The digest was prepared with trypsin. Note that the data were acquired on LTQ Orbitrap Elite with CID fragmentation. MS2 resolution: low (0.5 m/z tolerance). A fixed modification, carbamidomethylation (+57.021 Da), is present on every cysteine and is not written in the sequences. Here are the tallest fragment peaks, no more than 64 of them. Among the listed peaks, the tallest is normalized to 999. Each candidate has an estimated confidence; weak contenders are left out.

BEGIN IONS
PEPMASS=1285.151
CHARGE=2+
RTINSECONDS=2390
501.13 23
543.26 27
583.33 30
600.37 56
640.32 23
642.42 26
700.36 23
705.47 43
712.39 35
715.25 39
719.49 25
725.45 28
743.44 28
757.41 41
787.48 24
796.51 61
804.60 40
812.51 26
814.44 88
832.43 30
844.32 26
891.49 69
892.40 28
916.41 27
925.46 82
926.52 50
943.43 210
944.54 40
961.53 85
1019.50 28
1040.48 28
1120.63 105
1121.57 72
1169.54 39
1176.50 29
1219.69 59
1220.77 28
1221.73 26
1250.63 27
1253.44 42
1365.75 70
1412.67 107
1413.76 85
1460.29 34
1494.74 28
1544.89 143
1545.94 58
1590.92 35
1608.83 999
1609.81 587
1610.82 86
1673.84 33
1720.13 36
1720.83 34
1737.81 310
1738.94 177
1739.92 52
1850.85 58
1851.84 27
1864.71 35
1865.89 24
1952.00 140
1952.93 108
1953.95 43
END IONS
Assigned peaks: 705.47 -> y6, 891.49 -> y8 +SV, 1019.50 -> y9 +Q, 1120.63 -> y10 +T, 1412.67 -> y12 +EY, 1608.83 -> y14 +PV, 1737.81 -> y15 +E, 1850.85 -> y16 +L, 1952.00 -> y17 +T, 719.49 -> b8, 832.43 -> b9 +L, 961.53 -> b10 +E, 787.48 -> y7-NH3, 1494.74 -> y13-NH3, 1590.92 -> y14-H2O, 1720.83 -> y15-NH3, 600.37 -> b7-H2O, 814.44 -> b9-H2O, 943.43 -> b10-H2O, 1040.48 -> b11-H2O, 892.40 -> y8 isotope, 1121.57 -> y10 isotope, 1413.76 -> y12 isotope, 1609.81 -> y14 isotope, 1738.94 -> y15 isotope, 1851.84 -> y16 isotope, 1952.93 -> y17 isotope
Proposed peptide: AFGVGSVTLEPVEYTQSVTM[+15.9949]NVPK
How sure: 90%
PTMs: oxidation on M20
Theoretical neutral mass: 2568.2782 Da
Bonds covered: 9 of 23
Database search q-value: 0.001
From protein: Alpha-2-macroglobulin (MXAN_2417, Q1D9N6)
Residues: 1088-1111
Precursor neutral mass: 2568.287 Da